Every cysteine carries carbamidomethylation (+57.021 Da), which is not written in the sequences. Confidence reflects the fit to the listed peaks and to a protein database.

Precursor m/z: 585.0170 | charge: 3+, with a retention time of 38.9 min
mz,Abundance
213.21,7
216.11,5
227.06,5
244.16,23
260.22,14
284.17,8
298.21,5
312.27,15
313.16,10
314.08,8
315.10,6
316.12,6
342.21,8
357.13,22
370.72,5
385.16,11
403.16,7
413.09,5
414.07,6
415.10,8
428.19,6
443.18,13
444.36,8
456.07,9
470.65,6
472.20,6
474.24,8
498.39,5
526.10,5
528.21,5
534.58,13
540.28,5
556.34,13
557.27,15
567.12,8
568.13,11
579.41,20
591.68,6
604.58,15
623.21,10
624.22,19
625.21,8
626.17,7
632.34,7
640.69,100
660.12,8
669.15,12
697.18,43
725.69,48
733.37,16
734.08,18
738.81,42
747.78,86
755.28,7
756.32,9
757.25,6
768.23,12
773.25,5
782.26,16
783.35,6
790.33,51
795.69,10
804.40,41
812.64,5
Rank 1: RSAQLLIERPDLTIK (prob. 99%)
Matched intensity: 37%
Bond coverage: 7 of 14
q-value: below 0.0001
Protein: Porphobilinogen deaminase (hemC, P16616)
Position in protein: 131-145
Observed mass: 1752.029 Da
Peak labels: {"640.69": "b_11++", "747.78": "b_13++", "697.18": "b_12++", "804.40": "b_14++", "244.16": "b_2", "260.22": "y_2", "556.34": "b_5", "443.18": "b_4", "474.24": "y_4", "216.11": "a_2", "227.06": "b_2-NH3", "298.21": "b_3-NH3"}

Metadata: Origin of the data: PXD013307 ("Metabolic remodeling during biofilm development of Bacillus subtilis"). The sample was sourced from Bacillus subtilis subsp. subtilis NCIB 3610 = ATCC 6051 = DSM 10. The sample: strain: NCIB 3610; material: pellicle biofilm cells; time: 32 h. The protein sample was treated with trypsin for digestion. Precursors were fragmented using HCD. Fragments were measured at unit resolution, so match them within 0.5 m/z.